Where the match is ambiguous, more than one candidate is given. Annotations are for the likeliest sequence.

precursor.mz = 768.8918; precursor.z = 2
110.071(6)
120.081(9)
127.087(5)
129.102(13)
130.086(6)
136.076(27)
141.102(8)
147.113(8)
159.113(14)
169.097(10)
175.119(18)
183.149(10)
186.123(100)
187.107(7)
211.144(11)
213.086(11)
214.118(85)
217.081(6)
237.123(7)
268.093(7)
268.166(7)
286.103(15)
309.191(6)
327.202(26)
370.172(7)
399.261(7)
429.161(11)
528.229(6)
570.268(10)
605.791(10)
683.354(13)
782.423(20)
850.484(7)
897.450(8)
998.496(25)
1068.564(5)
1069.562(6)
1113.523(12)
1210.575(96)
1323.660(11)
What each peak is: 175.119 y1; 570.268 y4; 683.354 y5; 782.423 y6; 897.450 y7; 998.496 y8; 1113.523 y9; 1210.575 y10; 605.791 y10^2; 1323.660 y11; 214.118 b2; 327.202 b3; 309.191 b3-18; 186.123 a2; 183.149 int LP-28; 211.144 int LP; 213.086 int PD; 217.081 int DT; 429.161 int PDTD; 528.229 int PDTDV; 136.076 imm. Y
Top candidate: NVLPDTDVLYMTR
Assignment confidence: confident, 99%
Calculated mass: 1535.7654 Da
Bond coverage: 9 of 12
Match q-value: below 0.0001
Precursor neutral mass: 1535.769 Da
Order not fixed by the main ion series: N1-V2, Y10-T12

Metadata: In terms of species, the sample is from Drosophila melanogaster. Peptides were produced with trypsin as the protease. Instrument: Q Exactive (fragmentation by HCD).